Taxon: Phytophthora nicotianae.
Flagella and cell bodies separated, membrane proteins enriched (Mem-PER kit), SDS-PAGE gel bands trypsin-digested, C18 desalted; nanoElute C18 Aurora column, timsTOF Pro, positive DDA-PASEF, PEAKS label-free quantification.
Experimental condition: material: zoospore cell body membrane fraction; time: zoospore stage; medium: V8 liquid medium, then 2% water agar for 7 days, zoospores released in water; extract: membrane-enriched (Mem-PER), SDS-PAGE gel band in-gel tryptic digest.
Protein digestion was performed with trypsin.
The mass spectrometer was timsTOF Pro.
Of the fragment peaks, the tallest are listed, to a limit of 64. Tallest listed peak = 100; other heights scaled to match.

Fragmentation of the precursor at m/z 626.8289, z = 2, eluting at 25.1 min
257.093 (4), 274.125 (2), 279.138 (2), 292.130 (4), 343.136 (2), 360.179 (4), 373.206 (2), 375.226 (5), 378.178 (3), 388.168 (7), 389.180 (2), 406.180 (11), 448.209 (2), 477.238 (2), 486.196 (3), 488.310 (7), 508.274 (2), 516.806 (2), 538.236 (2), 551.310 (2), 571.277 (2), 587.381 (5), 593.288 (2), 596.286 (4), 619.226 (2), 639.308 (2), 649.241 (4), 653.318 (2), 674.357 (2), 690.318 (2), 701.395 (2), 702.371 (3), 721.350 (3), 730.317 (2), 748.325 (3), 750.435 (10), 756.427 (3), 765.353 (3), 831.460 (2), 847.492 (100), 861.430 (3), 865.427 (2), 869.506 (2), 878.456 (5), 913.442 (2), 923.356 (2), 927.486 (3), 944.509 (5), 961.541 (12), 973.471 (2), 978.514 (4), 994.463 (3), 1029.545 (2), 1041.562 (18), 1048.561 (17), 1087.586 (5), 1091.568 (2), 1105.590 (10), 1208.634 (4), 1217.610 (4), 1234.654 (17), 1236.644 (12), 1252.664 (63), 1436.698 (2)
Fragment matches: 375.23 is y3, 488.31 is y4, 587.38 is y5, 750.44 is y6, 847.49 is y7, 961.54 is y8, 1048.56 is y9, 1105.59 is y10, 292.13 is b3, 406.18 is b4, 765.35 is b7, 878.46 is b8, 944.51 is y8-NH3, 1087.59 is y10-H2O, 388.17 is b4-H2O, 486.20 is b5-NH3, 748.33 is b7-NH3, 861.43 is b8-NH3, 378.18 is a4, 1252.66 is parent
Likeliest peptide: FGSNPYVIVEK (99%)
Modifications: none
Molecular formula: C59H89N13O17
Calculated monoisotopic mass: 1251.6499 Da
Error: -5.3 ppm
Explained intensity: 65%
Bond coverage: 8 of 10
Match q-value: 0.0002
Neutral mass: 1251.643 Da
Cleavage: one end was not made by the enzyme